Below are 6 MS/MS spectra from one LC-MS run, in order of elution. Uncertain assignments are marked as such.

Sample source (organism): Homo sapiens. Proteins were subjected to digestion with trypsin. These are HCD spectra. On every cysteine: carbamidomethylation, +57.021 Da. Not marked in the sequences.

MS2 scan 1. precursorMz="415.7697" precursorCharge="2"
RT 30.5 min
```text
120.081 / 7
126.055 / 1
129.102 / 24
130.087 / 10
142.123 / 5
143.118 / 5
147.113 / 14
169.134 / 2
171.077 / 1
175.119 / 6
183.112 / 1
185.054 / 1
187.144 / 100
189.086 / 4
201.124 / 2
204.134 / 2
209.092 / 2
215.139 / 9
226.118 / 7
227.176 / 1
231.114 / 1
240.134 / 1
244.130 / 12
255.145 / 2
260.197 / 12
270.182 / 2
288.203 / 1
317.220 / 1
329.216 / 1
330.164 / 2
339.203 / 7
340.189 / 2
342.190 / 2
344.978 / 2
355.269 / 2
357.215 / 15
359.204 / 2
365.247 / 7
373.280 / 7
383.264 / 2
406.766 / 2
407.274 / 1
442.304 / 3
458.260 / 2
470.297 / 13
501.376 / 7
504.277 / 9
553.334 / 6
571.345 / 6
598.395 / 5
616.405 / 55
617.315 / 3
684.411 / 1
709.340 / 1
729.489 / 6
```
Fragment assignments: y1-H2O+ = 129.102; y1-NH3+ = 130.087; y1+ = 147.113; a2+ = 187.144; b2+ = 215.139; IL internal = 227.176; DK internal = 244.130; y2+ = 260.197; b3+ = 330.164; y3-H2O+ = 355.269; IDK internal = 357.215; y6++ = 365.247; y3+ = 373.280; parent-H2O++ = 406.766; b4+ = 458.260; IDKI internal = 470.297; y4+ = 501.376; b5-H2O+ = 553.334; b5+ = 571.345; y5-H2O+ = 598.395; y5+ = 616.405; y6+ = 729.489
Candidate: TIDKILK
Estimated confidence: toss-up
Close rivals: TLDKLLK (toss-up)
The I/L forms fit the peaks equally well.

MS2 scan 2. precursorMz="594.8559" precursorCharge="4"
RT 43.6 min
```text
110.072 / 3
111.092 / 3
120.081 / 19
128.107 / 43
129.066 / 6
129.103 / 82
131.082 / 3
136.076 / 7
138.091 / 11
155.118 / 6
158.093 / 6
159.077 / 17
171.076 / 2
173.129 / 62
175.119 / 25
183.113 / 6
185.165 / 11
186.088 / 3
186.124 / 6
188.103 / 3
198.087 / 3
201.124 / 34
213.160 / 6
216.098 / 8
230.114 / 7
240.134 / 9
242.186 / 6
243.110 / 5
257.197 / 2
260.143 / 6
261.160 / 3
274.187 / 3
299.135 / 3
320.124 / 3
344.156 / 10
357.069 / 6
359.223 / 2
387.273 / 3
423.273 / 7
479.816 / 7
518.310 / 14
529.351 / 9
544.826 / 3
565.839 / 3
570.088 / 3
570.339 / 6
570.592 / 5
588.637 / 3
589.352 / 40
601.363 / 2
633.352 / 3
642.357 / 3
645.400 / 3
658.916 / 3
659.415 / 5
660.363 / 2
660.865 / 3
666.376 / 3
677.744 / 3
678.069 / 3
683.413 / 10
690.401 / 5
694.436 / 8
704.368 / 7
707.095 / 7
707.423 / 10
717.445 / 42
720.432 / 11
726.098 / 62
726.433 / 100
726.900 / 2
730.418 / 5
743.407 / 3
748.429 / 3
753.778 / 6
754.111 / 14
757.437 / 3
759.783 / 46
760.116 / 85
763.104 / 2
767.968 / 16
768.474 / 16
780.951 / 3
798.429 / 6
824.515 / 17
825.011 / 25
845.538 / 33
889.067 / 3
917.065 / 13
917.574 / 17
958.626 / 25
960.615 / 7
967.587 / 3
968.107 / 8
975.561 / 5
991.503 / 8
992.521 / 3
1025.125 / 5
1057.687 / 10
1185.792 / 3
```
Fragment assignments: Imm-F = 120.081; GA internal = 129.066; TG-CO internal = 131.082; y1-NH3+ = 158.093; TG internal = 159.077; a2+ = 173.129; y1+ = 175.119; b2-H2O+ = 183.113; VL-CO internal = 185.165; AN internal = 186.088; GK internal = 186.124; NT-CO internal = 188.103; NT-H2O internal = 198.087; b2+ = 201.124; VL internal = 213.160; NT internal = 216.098; TGA internal = 230.114; b3-H2O+ = 240.134; KI internal = 242.186; GAN internal = 243.110; KK internal = 257.197; MK internal = 260.143; IF internal = 261.160; y2+ = 274.187; TGAN internal = 344.156; y6++ = 359.223; y3+ = 387.273; y7++ = 423.273; y8++ = 479.816; y4+ = 518.310; y9++ = 529.351; y20++++ = 544.826; y21++++ = 570.088; y21++++ M+1 = 570.339; y21++++ M+2 = 570.592; y5+ = 589.352; y17+++ = 645.400; y11++ = 658.916; b13++ = 660.363; b13++ M+1 = 660.865; y18+++ = 683.413; y12++ = 694.436; y19+++ = 707.095; y19+++ M+1 = 707.423; y6+ = 717.445; y20+++ = 726.098; y20+++ M+1 = 726.433; b15-H2O++ = 757.437; y21+++ = 759.783; y21+++ M+1 = 760.116; y13++ = 767.968; y13++ M+1 = 768.474; y14++ = 824.515; y14++ M+1 = 825.011; y7+ = 845.538; y16++ = 917.065; y16++ M+1 = 917.574; y8+ = 958.626; y17++ = 967.587; y9+ = 1057.687; y10+ = 1185.792
Candidate: VTGANTGKIFAMKVLKKAMIVR
Estimated confidence: near certain
Source protein: Ribosomal protein S6 kinase beta-1 (RPS6KB1, P23443); Order not fixed by the main ion series: G7-K8

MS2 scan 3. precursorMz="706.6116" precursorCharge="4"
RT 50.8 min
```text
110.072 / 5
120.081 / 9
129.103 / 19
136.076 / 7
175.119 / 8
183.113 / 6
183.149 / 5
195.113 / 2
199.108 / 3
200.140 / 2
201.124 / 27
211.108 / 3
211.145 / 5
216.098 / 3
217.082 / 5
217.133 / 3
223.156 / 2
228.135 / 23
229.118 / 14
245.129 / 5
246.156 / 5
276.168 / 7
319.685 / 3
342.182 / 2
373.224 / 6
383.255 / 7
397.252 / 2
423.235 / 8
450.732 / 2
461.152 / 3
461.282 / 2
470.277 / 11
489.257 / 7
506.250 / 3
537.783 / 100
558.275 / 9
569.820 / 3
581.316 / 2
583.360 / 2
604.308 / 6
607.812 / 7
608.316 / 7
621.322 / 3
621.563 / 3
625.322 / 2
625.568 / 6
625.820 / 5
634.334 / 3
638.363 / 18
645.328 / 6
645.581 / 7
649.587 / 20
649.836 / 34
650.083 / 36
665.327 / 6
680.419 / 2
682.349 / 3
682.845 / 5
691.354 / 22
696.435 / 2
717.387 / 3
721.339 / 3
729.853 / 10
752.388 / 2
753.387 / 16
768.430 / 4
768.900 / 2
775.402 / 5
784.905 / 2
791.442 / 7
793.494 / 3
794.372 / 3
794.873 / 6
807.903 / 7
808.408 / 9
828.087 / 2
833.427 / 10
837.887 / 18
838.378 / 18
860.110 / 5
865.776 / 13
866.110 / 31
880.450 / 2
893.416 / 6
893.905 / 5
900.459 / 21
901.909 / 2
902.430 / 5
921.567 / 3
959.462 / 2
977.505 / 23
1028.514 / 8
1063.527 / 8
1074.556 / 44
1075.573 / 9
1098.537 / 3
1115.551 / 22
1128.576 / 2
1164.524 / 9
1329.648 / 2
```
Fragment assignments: Imm-F = 120.081; y1+ = 175.119; a2+ = 201.124; b2-H2O+ = 211.108; b2+ = 229.118; y2+ = 276.168; y5++ = 319.685; PPF internal = 342.182; PFK internal = 373.224; y3+ = 423.235; y7++ = 450.732; SEED internal = 461.152; PPFK internal = 470.277; y8-NH3++ = 506.250; y9++ = 558.275; PFKPL internal = 583.360; y10++ = 607.812; y10++ M+1 = 608.316; y21++++ = 625.322; y5+ = 638.363; y22++++ = 649.587; y22++++ M+1 = 649.836; y22++++ M+2 = 650.083; y11++ = 665.327; y12-NH3++ = 721.339; y12++ = 729.853; y6+ = 753.387; y13++ = 794.372; y21+++ = 833.427; y14++ = 837.887; y22+++ = 865.776; y22+++ M+1 = 866.110; y7+ = 900.459; y15++ = 901.909; y8+ = 1028.514; y18++ = 1063.527; y9-NH3+ = 1098.537; y9+ = 1115.551; y11+ = 1329.648
Candidate: VEPPFKPLLQSEEDVSQFDSKFTR
Estimated confidence: near certain
Source protein: Ribosomal protein S6 kinase beta-1 (RPS6KB1, P23443); Order not fixed by the main ion series: V1-E2, P4-K6, P7-L9, S20-K21

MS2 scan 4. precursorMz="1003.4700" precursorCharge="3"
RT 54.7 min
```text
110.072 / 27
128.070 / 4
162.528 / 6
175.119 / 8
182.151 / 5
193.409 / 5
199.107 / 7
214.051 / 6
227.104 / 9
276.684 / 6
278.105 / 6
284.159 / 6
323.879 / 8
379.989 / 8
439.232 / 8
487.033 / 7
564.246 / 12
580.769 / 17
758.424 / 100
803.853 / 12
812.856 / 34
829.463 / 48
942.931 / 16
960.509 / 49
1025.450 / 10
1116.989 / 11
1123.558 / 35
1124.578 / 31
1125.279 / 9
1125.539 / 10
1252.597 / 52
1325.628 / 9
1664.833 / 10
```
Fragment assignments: Imm-H = 110.072; y1+ = 175.119; PE-CO internal = 199.107; PE internal = 227.104; TVTH internal = 439.232; b5-H2O+ = 564.246; b11-H2O++ = 580.769; y6+ = 758.424; y7+ = 829.463; y8+ = 960.509; b20-H2O++ = 1116.989; y9+ = 1123.558; y10+ = 1252.597; b12+ = 1325.628
Candidate: ESIHDGTVTHTFCGTIEYMAPEILMR
Estimated confidence: very likely
Source protein: Ribosomal protein S6 kinase beta-1 (RPS6KB1, P23443); Order not fixed by the main ion series: E1-F12, C13-I16, P21-M25

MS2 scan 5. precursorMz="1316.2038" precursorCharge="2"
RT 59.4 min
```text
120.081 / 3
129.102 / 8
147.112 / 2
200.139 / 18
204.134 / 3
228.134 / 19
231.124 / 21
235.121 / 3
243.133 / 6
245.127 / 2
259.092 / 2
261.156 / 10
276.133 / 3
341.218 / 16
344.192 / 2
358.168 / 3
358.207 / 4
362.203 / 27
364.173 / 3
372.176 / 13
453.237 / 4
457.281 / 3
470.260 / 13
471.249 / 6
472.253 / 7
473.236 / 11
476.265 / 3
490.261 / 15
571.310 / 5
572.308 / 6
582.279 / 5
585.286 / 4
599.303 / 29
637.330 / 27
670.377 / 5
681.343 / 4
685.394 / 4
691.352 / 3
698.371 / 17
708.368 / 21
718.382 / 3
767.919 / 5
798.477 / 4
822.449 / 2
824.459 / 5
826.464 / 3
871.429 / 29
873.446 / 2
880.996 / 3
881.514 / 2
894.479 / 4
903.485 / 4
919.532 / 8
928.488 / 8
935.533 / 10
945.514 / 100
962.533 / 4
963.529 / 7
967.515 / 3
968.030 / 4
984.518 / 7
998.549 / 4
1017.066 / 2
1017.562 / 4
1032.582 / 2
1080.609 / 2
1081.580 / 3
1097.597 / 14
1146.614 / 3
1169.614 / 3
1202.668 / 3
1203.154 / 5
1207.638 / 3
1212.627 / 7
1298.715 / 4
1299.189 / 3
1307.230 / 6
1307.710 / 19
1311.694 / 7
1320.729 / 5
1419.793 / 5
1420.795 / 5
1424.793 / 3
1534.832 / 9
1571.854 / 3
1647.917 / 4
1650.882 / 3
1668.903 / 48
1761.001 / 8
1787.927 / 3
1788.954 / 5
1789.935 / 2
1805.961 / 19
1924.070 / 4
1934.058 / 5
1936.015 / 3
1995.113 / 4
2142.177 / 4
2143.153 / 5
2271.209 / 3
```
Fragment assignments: Imm-F = 120.081; y1-H2O+ = 129.102; y1+ = 147.112; a2+ = 200.139; y2+ = 204.134; b2+ = 228.134; HP internal = 235.121; LE internal = 243.133; PF internal = 245.127; EE internal = 259.092; y3+ = 261.156; FQ internal = 276.133; b3+ = 341.218; y4-H2O+ = 344.192; y4+ = 362.203; LEE internal = 372.176; b4-NH3+ = 453.237; PFIV internal = 457.281; b4+ = 470.260; LEEV internal = 471.249; y5-H2O+ = 472.253; y5-NH3+ = 473.236; y5+ = 490.261; a5+ = 571.310; PFIVD internal = 572.308; b5-NH3+ = 582.279; b5+ = 599.303; y6+ = 637.330; a6+ = 670.377; b6-NH3+ = 681.343; PFIVDL internal = 685.394; b6+ = 698.371; y7+ = 708.368; b13++ = 767.919; a7+ = 798.477; b14++ = 824.459; b7+ = 826.464; y8+ = 871.429; b15++ = 880.996; y16-H2O++ = 894.479; y16++ = 903.485; a8+ = 935.533; b8-H2O+ = 945.514; b16++ = 962.533; b8+ = 963.529; y9+ = 984.518; y18++ = 1017.066; y18++ M+1 = 1017.562; y19++ = 1081.580; y10+ = 1097.597; b10+ = 1207.638; y11+ = 1212.627; parent-NH3++ = 1307.710; y12+ = 1311.694; b11+ = 1320.729; b12+ = 1419.793; b12+ M+1 = 1420.795; y13+ = 1424.793; b13+ = 1534.832; y14+ = 1571.854; b14+ = 1647.917; y15-H2O+ = 1650.882; y15+ = 1668.903; b15+ = 1761.001; y16-H2O+ = 1787.927; y16-NH3+ = 1788.954; y16+ = 1805.961; b16+ = 1924.070; y17+ = 1934.058; b17+ = 1995.113; b18+ = 2142.177
Candidate: NILEEVKHPFIVDLIYAFQTGGK
Estimated confidence: very likely
Source protein: Ribosomal protein S6 kinase beta-1 (RPS6KB1, P23443); Order not fixed by the main ion series: N1-I2

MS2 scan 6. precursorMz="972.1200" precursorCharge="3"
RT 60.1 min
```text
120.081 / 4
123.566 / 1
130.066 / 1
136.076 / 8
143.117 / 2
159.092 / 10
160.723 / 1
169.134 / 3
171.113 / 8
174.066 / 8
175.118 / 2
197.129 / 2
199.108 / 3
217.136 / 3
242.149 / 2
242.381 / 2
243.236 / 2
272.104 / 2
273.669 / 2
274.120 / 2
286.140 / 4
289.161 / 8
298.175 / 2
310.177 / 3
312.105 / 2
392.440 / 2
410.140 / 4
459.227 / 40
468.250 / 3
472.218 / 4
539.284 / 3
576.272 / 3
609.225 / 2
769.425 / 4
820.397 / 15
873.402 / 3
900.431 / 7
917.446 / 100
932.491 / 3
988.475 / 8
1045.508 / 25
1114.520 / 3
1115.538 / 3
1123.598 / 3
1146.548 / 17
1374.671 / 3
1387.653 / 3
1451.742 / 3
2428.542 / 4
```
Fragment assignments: Imm-F = 120.081; Imm-Y = 136.076; a2+ = 143.117; Imm-W = 159.092; b2+ = 171.113; y1+ = 175.118; LGA internal = 242.149; WS internal = 274.120; b3+ = 286.140; y2+ = 289.161; MYD internal = 410.140; y8++ = 459.227; b4+ = 472.218; y5+ = 576.272; y7+ = 820.397; y8+ = 917.446; y9+ = 988.475; y10+ = 1045.508; y11+ = 1146.548
Candidate: AVDWWSLGALMYDM[+15.9949]LTGAPPFTGENR
Estimated confidence: toss-up
Close rivals: AVDWWSLGALM[+15.9949]YDMLTGAPPFTGENR (toss-up)
Too few site-determining ions to place the modification firmly.
Source protein: Ribosomal protein S6 kinase beta-1 (RPS6KB1, P23443)